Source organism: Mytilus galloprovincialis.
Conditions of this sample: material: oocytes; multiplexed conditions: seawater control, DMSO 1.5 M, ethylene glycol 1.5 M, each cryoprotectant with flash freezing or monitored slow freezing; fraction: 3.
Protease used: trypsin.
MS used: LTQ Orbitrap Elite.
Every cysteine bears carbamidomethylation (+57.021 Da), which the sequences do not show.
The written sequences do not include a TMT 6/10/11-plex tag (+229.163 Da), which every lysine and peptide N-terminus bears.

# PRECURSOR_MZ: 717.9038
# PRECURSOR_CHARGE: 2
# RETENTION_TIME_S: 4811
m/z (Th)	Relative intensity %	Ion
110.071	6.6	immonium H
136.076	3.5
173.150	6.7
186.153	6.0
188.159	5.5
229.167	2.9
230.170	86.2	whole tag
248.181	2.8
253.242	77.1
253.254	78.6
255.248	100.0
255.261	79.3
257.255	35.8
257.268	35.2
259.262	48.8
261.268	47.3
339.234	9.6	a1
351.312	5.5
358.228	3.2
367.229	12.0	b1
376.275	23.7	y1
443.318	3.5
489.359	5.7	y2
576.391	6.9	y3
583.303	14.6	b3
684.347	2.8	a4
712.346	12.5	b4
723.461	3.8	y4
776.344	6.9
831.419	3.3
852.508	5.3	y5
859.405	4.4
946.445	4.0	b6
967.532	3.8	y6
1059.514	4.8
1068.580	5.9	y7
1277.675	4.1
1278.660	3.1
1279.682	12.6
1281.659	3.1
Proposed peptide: HTDEFSIK (very high)
Modifications: only the fixed ones | Elemental formula: C59[13C]8H105N13[15N]2O19 | Theoretical neutral mass: 1433.7920 Da | Mass error: +0.7 ppm | Explained intensity: 26% | Backbone bonds with an ion: 7 of 7 | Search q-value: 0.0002 | Order not fixed by the main ion series: none